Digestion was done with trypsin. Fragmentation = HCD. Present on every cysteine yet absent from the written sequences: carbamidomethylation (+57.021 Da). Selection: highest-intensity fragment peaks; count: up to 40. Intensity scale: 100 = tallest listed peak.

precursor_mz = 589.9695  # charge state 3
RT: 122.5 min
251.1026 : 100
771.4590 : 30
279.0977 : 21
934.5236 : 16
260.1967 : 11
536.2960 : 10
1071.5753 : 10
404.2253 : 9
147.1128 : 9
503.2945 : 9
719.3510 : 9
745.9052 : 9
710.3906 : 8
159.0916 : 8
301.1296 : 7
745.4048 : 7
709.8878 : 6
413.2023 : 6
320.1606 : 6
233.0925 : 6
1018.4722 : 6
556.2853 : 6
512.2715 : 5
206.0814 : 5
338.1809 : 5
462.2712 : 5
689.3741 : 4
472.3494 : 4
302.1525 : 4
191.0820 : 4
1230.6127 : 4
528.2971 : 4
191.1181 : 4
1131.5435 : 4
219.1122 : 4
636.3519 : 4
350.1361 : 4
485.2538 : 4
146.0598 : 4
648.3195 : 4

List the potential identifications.
DYAFTVHYPSDLVLK - almost certain

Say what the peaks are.
a2 = 251.10, y7 = 771.46, b2 = 279.10, y8 = 934.52, y2 = 260.20, y9++ = 536.30, y9 = 1071.58, y1 = 147.11, y13++ M+1 = 745.91, y12++ M+1 = 710.39, internal HY = 301.13, y13++ = 745.40, y12++ = 709.89, internal PSDL = 413.20, internal AFT = 320.16, internal PSDLV = 512.27, internal TVH = 338.18, y4 = 472.35, internal AFT-H2O = 302.15, internal AF-CO = 191.12, internal AF = 219.11, y11++ = 636.35, b3 = 350.14, internal FTVH = 485.25